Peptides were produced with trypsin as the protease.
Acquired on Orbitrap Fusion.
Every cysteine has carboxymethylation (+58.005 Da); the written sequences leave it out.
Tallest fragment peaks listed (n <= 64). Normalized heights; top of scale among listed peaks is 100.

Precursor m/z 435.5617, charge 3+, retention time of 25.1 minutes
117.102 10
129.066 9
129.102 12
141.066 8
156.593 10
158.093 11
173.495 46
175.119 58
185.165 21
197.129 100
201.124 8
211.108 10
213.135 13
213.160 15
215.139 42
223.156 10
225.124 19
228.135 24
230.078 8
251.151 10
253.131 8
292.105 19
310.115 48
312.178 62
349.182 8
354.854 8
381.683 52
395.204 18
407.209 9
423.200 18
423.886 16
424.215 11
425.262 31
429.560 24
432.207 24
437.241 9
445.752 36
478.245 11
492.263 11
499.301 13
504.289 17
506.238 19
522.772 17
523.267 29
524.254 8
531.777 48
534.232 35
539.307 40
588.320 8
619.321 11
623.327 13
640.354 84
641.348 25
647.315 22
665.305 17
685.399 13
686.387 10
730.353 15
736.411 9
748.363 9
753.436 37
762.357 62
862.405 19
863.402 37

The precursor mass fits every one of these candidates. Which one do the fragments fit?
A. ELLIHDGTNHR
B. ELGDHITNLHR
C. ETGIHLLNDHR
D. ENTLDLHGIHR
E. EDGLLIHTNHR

B. b and y ions with a match: 5 for A, 11 for B, 4 for C, 6 for D and 6 for E.

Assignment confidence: 0.99
Assignments:
mz,ion
175.119,y1
312.178,y2
156.593,y2 2+
425.262,y3
213.135,y3 2+
539.307,y4
640.354,y5
753.436,y6
445.752,y7 2+
531.777,y9 2+
354.854,y9 3+
588.320,y10 2+
158.093,y1-NH3
623.327,y5-NH3
736.411,y6-NH3
437.241,y7-NH3 2+
522.772,y9-H2O 2+
523.267,y9-NH3 2+
225.124,b2-H2O
534.232,b5-H2O
647.315,b6-H2O
748.363,b7-H2O
862.405,b8-H2O
215.139,a2
429.560,precursor-H2O 3+
223.156,internal HI-CO
228.135,internal NL
251.151,internal HI
310.115,internal GDH
423.200,internal LGDH